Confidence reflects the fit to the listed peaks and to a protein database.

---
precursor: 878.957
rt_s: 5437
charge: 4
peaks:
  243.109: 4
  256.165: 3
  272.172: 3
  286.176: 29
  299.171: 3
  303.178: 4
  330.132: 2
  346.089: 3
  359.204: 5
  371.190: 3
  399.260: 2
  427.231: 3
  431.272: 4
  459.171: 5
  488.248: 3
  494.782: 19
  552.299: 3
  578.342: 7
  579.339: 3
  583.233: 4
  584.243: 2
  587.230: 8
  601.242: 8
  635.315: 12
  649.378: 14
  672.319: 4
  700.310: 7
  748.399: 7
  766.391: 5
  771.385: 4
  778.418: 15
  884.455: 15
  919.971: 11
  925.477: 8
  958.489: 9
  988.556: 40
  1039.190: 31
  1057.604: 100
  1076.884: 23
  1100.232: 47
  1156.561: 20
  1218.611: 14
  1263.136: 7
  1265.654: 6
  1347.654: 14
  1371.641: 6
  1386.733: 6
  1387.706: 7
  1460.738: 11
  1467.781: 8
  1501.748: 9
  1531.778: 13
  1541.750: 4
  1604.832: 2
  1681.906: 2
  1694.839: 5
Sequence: TIALNQVEDVRTVLEHYALEDDPLEAFKQR
Probability: 0.99
Modified residues: none | Formula: C155H246N42O51 | Calculated monoisotopic mass: 3511.7947 Da | Cleavages seen: 16 of 29 | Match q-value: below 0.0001 | Taxon: Mus musculus | Neutral mass: 3511.799 Da
Fragment matches: y28+++ 1100.232, y8 988.556, b3 286.176, y8++ 494.782, y6 778.418, y11 1347.654, y5 649.378, y10 1218.611, y13 1531.778, y12 1460.738, y4 578.342, b22++ 1263.136, y13++ 766.391, y14 1694.839, y3 431.272, int NQ 243.109, y2 303.178, y9++ 552.299, int ALN 299.171, int ALNQ 427.231, b15 1681.906, b4 399.260

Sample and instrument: Biological source: Mus musculus. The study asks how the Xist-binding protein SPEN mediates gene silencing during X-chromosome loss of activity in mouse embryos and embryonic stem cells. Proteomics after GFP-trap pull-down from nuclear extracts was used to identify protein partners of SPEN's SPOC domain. The sample: material: nuclear extract; extract: GFP-trap immunoprecipitate. Digestion: trypsin. How were the spectra acquired? On Q Exactive HF-X, using HCD.